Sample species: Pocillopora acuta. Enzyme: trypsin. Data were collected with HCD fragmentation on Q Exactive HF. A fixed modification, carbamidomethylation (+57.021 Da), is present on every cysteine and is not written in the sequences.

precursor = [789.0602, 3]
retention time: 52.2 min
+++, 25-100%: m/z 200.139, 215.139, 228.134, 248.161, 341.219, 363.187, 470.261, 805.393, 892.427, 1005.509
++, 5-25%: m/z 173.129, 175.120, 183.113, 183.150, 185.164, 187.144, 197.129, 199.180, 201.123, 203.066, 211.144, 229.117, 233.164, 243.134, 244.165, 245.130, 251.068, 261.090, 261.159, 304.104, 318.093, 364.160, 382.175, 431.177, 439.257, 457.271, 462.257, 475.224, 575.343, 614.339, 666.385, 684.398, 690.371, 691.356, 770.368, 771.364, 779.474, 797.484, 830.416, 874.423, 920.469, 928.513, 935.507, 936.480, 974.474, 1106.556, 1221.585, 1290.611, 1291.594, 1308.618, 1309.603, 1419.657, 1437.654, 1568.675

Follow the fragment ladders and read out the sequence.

The precursor ion (m/z 789.0602, charge 3+) has a neutral mass of 2364.159 Da.

y ladder as read from the C-terminus, with water plus a proton (19.018) as the base:
y2 248.161: +229.143 = a gap consistent with K + T
y3 363.187: +115.026 = D
y4 462.257: +99.070 = V
y5 575.343: +113.086 = L/I
y6 690.371: +115.028 = D
y7 805.393: +115.022 = D
y8 892.427: +87.034 = S
y9 1005.509: +113.082 = L/I
y10 1106.556: +101.047 = T
y11 1221.585: +115.029 = D
y12 1308.618: +87.033 = S
y13 1437.654: +129.036 = E
Gap between the last y ion and the whole peptide (MH+): 927.51 = residues left unassigned

We read the b series from the N-terminus, starting from a proton (1.007):
b2 228.134: +227.127 = a gap consistent with A + R, or L/I + N, or Q + V
b3 341.219: +113.085 = L/I
b4 470.261: +129.042 = E
b6 684.398: +214.137 = a gap consistent with L/I + T
b7 797.484: +113.086 = L/I
b8 928.513: +131.029 = M

Partial sequence: {227.127}LE{214.137}LMESDTLSDDLVD{229.143}. L stands for leucine or isoleucine, which have the same mass.

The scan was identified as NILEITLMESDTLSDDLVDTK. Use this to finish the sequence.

227.127 = NI (calculated 227.127)
214.137 = IT (calculated 214.132)
229.143 = TK (calculated 229.143)
Its calculated mass is 2364.162 Da, and the precursor gives 2364.159.

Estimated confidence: 99%
Fragment assignments: 173.129: int LS-CO, 183.113: int LS-H2O, 187.144: int IT-CO, 197.129: int IT-H2O, 200.139: a2, 201.123: int LS, 203.066: int SD, 215.139: int IT, 228.134: b2, 229.117: int DL, 243.134: int LE, 245.130: int LM, 248.161: y2, 261.090: int ME, 318.093: int SDD, 341.219: b3, 363.187: y3, 431.177: int LSDD, 462.257: y4, 470.261: b4, 475.224: int TLME, 575.343: y5, 666.385: b6-H2O, 684.398: b6, 690.371: y6, 779.474: b7-H2O, 797.484: b7, 805.393: y7, 874.423: y8-H2O, 892.427: y8, 928.513: b8, 1005.509: y9, 1106.556: y10, 1221.585: y11, 1290.611: y12-H2O, 1291.594: y12-NH3, 1308.618: y12, 1419.657: y13-H2O, 1437.654: y13